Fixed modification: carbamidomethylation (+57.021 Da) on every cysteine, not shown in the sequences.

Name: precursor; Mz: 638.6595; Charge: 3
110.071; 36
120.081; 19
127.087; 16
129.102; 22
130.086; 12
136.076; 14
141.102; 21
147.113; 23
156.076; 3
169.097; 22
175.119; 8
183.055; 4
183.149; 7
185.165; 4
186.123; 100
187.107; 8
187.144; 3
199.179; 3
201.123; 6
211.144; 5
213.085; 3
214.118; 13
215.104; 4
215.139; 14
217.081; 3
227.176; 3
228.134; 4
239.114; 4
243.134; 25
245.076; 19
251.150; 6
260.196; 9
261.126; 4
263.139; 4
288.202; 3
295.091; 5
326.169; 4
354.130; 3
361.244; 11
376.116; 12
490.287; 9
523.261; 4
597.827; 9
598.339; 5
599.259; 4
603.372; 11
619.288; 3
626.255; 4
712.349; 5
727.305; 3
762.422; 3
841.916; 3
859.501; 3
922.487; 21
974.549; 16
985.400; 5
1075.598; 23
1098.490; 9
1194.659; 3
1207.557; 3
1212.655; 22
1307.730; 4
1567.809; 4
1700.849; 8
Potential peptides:
#1 NVDEMLHTGSNILETLK: 0.50
#2 NVDEMIHTGSNILETLK: 0.50
Observed mass: 1912.957 Da
Matched peaks (first sequence): 110.071 -> imm(H), 129.102 -> y1-H2O, 130.086 -> y1-NH3, 147.113 -> y1, 186.123 -> a2, 187.107 -> int. VD-CO, 187.144 -> int. TL-CO, 199.179 -> int. IL-CO, 214.118 -> b2, 215.104 -> int. VD, 215.139 -> int. TL, 217.081 -> int. DE-CO, 227.176 -> int. IL, 228.134 -> int. NI, 239.114 -> int. HT, 243.134 -> int. LE, 245.076 -> int. DE, 251.150 -> int. LH, 260.196 -> y2, 361.244 -> y3, 376.116 -> int. DEM, 490.287 -> y4, 597.827 -> y11-H2O^2, 603.372 -> y5, 841.916 -> y15-H2O^2, 974.549 -> y9, 1075.598 -> y10, 1212.655 -> y11, 1307.730 -> y12-H2O, 1567.809 -> y14-H2O, 1700.849 -> y15

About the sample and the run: Species listed for the study: Spodoptera frugiperda and Trichoplusia ni. Experimental condition: strain: Sf21; material: cells; extract: tryptic peptides, high pH reversed-phase prefractionated; method: MaxQuant Andromeda peak list, HCD FTMS. For digestion, trypsin was used. Charge deconvolution was applied to those fragments whose charge was readable.